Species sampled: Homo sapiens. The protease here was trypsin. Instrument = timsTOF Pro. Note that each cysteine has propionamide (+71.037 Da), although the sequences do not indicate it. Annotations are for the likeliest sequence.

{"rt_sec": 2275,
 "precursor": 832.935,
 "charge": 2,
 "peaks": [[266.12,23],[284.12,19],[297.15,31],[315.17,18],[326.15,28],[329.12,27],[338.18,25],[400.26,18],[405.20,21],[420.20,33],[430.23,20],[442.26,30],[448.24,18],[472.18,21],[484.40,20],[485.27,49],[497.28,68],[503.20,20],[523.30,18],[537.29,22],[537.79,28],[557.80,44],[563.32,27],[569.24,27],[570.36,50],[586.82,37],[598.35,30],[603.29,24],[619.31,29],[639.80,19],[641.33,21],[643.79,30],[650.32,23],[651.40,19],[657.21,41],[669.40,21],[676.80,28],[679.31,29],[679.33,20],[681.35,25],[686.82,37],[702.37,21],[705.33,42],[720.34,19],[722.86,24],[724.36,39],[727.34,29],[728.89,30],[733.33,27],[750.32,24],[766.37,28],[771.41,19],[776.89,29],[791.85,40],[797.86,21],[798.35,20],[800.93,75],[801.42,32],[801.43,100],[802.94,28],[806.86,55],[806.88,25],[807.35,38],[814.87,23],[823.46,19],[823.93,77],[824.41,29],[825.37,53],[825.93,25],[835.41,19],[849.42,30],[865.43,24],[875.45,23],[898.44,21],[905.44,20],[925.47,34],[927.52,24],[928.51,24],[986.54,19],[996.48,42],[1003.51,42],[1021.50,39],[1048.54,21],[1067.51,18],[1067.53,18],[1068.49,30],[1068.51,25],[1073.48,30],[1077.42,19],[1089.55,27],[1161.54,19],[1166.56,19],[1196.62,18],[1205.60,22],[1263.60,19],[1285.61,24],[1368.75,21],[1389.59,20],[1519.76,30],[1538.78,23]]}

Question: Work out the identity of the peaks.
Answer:
b3-H2O: 297.15
b3: 315.17
y4-H2O: 430.23
y4: 448.24
b5: 485.27
b11++: 537.29
b11++ M+1: 537.79
a6: 570.36
b6: 598.35
y13++: 619.31
b7: 669.40
y7: 679.33
y15-H2O++: 724.36
precursor-CH4SO++: 800.93
precursor-CH4SO++ M+1: 801.43
precursor-H2O++: 823.93
precursor-NH3++: 824.41
y9: 849.42
b10: 986.54
y10: 996.48
y11-CH4SO: 1003.51
y11: 1067.51
y16-NH3: 1519.76

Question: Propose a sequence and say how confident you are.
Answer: KADIGIAM[+15.9949]GISGSDVSK (confidence 99%)

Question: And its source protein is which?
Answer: Sodium/potassium-transporting ATPase subunit alpha-2 (ATP1A2, P50993), residues 724 to 740 (other genes whose proteins hold it: 1).

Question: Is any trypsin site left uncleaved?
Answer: 1 found, after K1.